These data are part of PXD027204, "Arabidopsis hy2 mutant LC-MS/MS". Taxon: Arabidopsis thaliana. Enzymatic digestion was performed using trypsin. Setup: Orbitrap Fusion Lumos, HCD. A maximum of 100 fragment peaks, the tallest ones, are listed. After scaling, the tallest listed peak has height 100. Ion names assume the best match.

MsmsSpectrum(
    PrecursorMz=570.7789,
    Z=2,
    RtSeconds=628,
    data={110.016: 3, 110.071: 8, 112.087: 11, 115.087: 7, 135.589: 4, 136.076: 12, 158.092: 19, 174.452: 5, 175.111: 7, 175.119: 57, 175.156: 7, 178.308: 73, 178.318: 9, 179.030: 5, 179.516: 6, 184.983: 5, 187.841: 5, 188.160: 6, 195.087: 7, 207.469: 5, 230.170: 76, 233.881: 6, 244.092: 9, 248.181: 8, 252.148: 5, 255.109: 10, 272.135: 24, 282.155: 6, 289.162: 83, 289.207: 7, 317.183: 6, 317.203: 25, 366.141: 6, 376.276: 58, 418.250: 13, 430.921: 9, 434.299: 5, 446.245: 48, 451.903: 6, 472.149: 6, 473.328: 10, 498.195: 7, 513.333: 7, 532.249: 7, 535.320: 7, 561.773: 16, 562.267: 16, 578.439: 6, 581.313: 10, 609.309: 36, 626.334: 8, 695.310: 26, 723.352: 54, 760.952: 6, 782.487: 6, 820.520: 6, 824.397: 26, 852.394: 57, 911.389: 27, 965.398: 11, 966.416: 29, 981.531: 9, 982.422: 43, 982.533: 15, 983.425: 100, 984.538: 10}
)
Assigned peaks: y1+ +R = 175.119; y2+ +N = 289.162; y4+ +NE = 532.249; y5+ +Y = 695.310; b1+ +(tmt)-S = 317.203; b2+ +E = 446.245; b3+ +Y = 609.309; b4+ +N = 723.352; b5+ +E = 852.394; y1-NH3+ = 158.092; y2-NH3+ = 272.135; a1+ = 289.207; a2+ = 418.250; a3+ = 581.313; a5+ = 824.397; precursor-H2O++ = 561.773; precursor-NH3++ = 562.267; int. NE = 244.092; Imm-R-NH3 = 112.087; Imm-Y = 136.076; cleaved tag = 230.170
Candidate peptides:
1) (tmt)-SEYNENR (prob. 99%)
PTMs: a TMT 6/10/11-plex tag on the N-terminus; Formula: C44[13C]4H74N13[15N]O18; Monoisotopic mass: 1139.5410 Da; Bonds covered: 6 of 6; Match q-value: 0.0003; Neutral mass: 1139.543 Da; Stretches of unproven order: none